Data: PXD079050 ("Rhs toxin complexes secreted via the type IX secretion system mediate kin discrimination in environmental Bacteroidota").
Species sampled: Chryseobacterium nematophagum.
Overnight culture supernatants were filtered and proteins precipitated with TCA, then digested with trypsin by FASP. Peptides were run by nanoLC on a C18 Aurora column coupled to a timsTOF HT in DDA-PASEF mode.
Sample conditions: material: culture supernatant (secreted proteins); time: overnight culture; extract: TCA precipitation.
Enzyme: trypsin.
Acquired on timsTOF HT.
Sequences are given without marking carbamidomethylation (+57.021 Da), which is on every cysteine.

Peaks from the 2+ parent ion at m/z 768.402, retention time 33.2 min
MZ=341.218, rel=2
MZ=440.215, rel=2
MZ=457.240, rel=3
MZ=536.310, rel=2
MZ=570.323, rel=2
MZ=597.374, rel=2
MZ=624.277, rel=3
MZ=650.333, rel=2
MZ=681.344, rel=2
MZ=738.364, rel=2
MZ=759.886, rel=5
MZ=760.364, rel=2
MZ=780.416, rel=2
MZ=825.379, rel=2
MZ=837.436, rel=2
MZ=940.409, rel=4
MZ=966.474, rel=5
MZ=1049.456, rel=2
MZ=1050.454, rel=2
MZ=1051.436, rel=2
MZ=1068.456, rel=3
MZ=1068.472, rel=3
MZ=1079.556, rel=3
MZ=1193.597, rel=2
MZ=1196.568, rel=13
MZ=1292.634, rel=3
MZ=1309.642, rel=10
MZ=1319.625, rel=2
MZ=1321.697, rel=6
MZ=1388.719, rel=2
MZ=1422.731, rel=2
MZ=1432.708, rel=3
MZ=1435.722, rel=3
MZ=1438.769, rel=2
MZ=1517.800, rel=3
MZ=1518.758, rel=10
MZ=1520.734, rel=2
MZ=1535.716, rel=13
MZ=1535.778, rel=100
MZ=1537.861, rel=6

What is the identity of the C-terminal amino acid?
Lysine, written K.

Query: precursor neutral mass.
The neutral mass is 1534.789 Da, from (m/z − 1.00728) × 2.

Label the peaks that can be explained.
[(1321.697, "y11"), (759.886, "precursor-NH3^2"), (966.474, "y8"), (457.240, "b4"), (1079.556, "y9"), (570.323, "b5"), (738.364, "y6"), (440.215, "b4-NH3"), (1193.597, "y10"), (837.436, "y7"), (681.344, "b6-H2O"), (780.416, "b7-H2O")]

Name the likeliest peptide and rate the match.
#1 VDKNIEVICNGFK (very high, 99%)

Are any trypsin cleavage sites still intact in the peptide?
missed=1; after K3.